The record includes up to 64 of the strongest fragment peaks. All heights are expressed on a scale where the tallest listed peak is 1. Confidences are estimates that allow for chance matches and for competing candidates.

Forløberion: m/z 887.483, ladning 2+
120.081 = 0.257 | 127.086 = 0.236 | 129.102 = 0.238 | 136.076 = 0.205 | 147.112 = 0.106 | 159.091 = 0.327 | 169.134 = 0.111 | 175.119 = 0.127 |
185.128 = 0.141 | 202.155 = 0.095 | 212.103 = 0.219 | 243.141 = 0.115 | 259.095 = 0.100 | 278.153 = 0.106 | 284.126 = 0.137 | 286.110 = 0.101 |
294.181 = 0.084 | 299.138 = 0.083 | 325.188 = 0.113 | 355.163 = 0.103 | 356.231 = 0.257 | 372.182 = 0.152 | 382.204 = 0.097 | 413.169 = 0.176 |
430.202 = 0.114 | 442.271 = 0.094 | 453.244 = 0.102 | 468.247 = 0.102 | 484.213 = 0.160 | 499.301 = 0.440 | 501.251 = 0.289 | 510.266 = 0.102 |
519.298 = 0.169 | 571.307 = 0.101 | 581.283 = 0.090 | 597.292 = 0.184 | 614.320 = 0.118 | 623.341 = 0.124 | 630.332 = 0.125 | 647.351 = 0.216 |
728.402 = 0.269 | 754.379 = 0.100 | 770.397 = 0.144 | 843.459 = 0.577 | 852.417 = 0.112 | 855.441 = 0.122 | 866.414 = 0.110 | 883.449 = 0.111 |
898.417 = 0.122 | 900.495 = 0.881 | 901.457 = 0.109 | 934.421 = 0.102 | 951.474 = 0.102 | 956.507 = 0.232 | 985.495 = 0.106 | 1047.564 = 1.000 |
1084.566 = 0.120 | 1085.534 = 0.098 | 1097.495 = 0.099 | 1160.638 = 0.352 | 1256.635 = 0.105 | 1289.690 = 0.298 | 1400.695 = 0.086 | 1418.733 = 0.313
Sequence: IAK[+43.0058]EEIFGPVQQIMK
How sure: fairly high
Explained intensity: 50%; Bonds covered: 11 of 14; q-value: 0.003; Neutral mass: 1772.951 Da; Stretches of unproven order: I1-A2, P9-V10, Q12-I13
Fragment matches:
120.081 = 0.257 "immonium F" | 127.086 = 0.236 "?" | 129.102 = 0.238 "y1-H2O" | 136.076 = 0.205 "?" | 147.112 = 0.106 "y1" | 159.091 = 0.327 "?" | 169.134 = 0.111 "?" | 175.119 = 0.127 "?" |
185.128 = 0.141 "b2" | 202.155 = 0.095 "?" | 212.103 = 0.219 "?" | 243.141 = 0.115 "?" | 259.095 = 0.100 "?" | 278.153 = 0.106 "y2" | 284.126 = 0.137 "?" | 286.110 = 0.101 "?" |
294.181 = 0.084 "?" | 299.138 = 0.083 "?" | 325.188 = 0.113 "internal PVQ" | 355.163 = 0.103 "?" | 356.231 = 0.257 "b3" | 372.182 = 0.152 "?" | 382.204 = 0.097 "?" | 413.169 = 0.176 "?" |
430.202 = 0.114 "?" | 442.271 = 0.094 "?" | 453.244 = 0.102 "internal PVQQ" | 468.247 = 0.102 "b4-NH3" | 484.213 = 0.160 "?" | 499.301 = 0.440 "?" | 501.251 = 0.289 "internal QQIM" | 510.266 = 0.102 "?" |
519.298 = 0.169 "y4" | 571.307 = 0.101 "?" | 581.283 = 0.090 "?" | 597.292 = 0.184 "b5-NH3" | 614.320 = 0.118 "b5" | 623.341 = 0.124 "?" | 630.332 = 0.125 "y5-NH3" | 647.351 = 0.216 "y5" |
728.402 = 0.269 "?" | 754.379 = 0.100 "?" | 770.397 = 0.144 "?" | 843.459 = 0.577 "y7" | 852.417 = 0.112 "?" | 855.441 = 0.122 "?" | 866.414 = 0.110 "?" | 883.449 = 0.111 "?" |
898.417 = 0.122 "?" | 900.495 = 0.881 "y8" | 901.457 = 0.109 "?" | 934.421 = 0.102 "?" | 951.474 = 0.102 "?" | 956.507 = 0.232 "?" | 985.495 = 0.106 "?" | 1047.564 = 1.000 "y9" |
1084.566 = 0.120 "?" | 1085.534 = 0.098 "?" | 1097.495 = 0.099 "?" | 1160.638 = 0.352 "y10" | 1256.635 = 0.105 "?" | 1289.690 = 0.298 "y11" | 1400.695 = 0.086 "?" | 1418.733 = 0.313 "y12"

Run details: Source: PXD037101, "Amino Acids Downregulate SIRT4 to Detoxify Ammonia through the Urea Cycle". Sample source (organism): Mus musculus. Digested with trypsin. MS/MS on Orbitrap Fusion Lumos, fragmentation by HCD.